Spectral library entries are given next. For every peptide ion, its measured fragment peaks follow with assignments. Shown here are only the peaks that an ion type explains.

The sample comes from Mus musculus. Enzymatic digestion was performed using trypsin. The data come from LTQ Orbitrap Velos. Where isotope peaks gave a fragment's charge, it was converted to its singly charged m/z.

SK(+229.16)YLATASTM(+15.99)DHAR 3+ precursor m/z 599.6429
(136.076 : 51) (Y immonium)|(145.097 : 7) (int. AT-CO)|(155.082 : 3) (int. AT-H2O)
(173.092 : 6) (int. AT)|(175.119 : 6) (y1)|(185.128 : 3) (int. LA)
(230.171 : 3) (intact tag)|(246.156 : 4) (y2)|(277.155 : 7) (int. YL)
(323.142 : 3) (y5^2+)|(383.216 : 19) (y3)|(387.739 : 2) (b5-H2O^2+)
(445.298 : 56) (b2)|(498.243 : 7) (y4)|(529.737 : 2) (y10-H2O^2+)
(538.741 : 2) (y10^2+)|(580.365 : 10) (a3)|(581.282 : 5) (y5-CH4SO)
(608.362 : 100) (b3)|(645.278 : 7) (y5)|(682.328 : 10) (y6-CH4SO)
(693.449 : 3) (a4)|(721.447 : 26) (b4)|(746.326 : 17) (y6)
(764.486 : 4) (a5)|(769.360 : 22) (y7-CH4SO)|(792.483 : 20) (b5)
(815.348 : 3) (y7-H2O)|(833.358 : 37) (y7)|(840.398 : 17) (y8-CH4SO)
(865.536 : 2) (a6)|(875.522 : 5) (b6-H2O)|(893.530 : 8) (b6)
(904.396 : 27) (y8)|(941.446 : 22) (y9-CH4SO)|(946.556 : 3) (b7-H2O)
(987.433 : 5) (y9-H2O)|(1005.443 : 31) (y9)|(1012.482 : 23) (y10-CH4SO)
(1058.464 : 5) (y10-H2O)|(1076.481 : 25) (y10)
ID confidence: confident, 99%